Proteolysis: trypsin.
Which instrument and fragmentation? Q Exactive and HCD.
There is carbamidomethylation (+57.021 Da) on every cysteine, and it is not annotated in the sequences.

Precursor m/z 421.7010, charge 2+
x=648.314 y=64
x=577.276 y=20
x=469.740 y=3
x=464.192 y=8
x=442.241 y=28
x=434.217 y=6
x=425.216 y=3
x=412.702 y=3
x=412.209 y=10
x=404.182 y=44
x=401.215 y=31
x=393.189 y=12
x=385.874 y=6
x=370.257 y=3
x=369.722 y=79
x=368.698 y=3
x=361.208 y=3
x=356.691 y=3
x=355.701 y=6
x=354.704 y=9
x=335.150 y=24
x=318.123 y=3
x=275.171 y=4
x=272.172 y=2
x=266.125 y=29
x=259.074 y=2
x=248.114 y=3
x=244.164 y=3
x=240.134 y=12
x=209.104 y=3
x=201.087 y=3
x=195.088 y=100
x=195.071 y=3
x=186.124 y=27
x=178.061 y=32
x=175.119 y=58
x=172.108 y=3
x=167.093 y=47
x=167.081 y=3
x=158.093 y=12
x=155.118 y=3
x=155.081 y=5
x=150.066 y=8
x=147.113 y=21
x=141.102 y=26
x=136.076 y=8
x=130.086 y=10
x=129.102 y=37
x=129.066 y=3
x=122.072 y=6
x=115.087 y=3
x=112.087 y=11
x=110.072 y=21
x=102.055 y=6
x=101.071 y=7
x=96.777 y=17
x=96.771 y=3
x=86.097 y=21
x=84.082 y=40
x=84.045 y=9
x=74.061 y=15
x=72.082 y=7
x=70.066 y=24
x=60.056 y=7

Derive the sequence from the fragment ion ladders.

From precursor m/z 421.7010 and charge 2+, the neutral mass comes to 841.387 Da.

Reading from the C-terminal end, the y series starts at water plus a proton (19.018):
y1 175.119: +156.101 = R
y2 335.150: +160.031 = C(+57.02)
y3 464.192: +129.042 = E
y4 577.276: +113.084 = L/I
y5 648.314: +71.038 = A
Spacing between the final y ion and MH+: 194.08 = possibly G + H

b series from the N-terminal end, starting value H+ (1.007):
b2 195.088: +194.081 = possibly G + H
b3 266.125: +71.037 = A

These singly charged ions give only part of the sequence: (194.081 Da)ALECR. L = Leu or Ile.

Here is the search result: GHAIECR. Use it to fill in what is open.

194.081 = GH (calculated 194.080)
Calculated mass 841.386 Da; observed 841.387 Da.

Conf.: 99%
Peak identities: 84.045 imm(E-H2O) | 86.097 imm(L/I) | 102.055 imm(E) | 110.072 imm(H) | 112.087 imm(R-NH3) | 158.093 y1-NH3 | 167.093 a2 | 175.119 y1 | 195.088 b2 | 209.104 int(HA) | 248.114 b3-H2O | 266.125 b3 | 318.123 y2-NH3 | 335.150 y2 | 393.189 y6 2+ | 464.192 y3 | 577.276 y4 | 648.314 y5